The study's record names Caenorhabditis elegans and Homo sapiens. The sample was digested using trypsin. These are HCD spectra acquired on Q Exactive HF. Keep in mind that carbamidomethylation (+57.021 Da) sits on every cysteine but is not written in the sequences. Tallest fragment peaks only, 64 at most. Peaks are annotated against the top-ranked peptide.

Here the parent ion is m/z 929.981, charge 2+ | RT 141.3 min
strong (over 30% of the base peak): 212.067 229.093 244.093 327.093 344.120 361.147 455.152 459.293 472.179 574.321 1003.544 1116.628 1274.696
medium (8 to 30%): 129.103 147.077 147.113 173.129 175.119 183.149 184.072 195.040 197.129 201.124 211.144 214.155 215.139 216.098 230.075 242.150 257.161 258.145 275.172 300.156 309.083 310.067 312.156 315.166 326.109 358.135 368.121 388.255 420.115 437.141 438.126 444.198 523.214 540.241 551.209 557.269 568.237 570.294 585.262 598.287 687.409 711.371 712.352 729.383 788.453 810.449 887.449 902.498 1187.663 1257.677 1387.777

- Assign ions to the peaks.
  147.113  y1 +K
275.172  y2 +Q
388.255  y3 +L
459.293  y4 +A
574.321  y5 +D
687.409  y6 +L
788.453  y7 +T
902.498  y8 +N
1003.544  y9 +T
1116.628  y10 +L
1187.663  y11 +A
1274.696  y12 +S
1387.777  y13 +I
229.093  b2 +NN
344.120  b3 +D
472.179  b4 +Q
585.262  b5 +I
129.103  y1-18
257.161  y2-18
258.145  y2-17
1257.677  y12-17
212.067  b2-17
326.109  b3-18
327.093  b3-17
455.152  b4-17
568.237  b5-17
557.269  a5
173.129  int IS-28
197.129  int LT-18
201.124  int IS
214.155  int QI-28
215.139  int LT
216.098  int TN
230.075  int ND
242.150  int QI
244.093  int DQ
300.156  int LDA
358.135  int NDQ

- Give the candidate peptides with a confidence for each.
  NNDQISALTNTLDALQK (99%)

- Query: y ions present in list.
  y1, y2, y3, y4, y5, y6, y7, y8, y9, y10, y11, y12 and y13.

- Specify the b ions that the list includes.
  b2, b3, b4 and b5.

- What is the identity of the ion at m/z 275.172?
  The identity of the m/z 275.172 peak is y2: the last 2 residues (QK), charge 1+.

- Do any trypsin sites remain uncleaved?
  None were missed.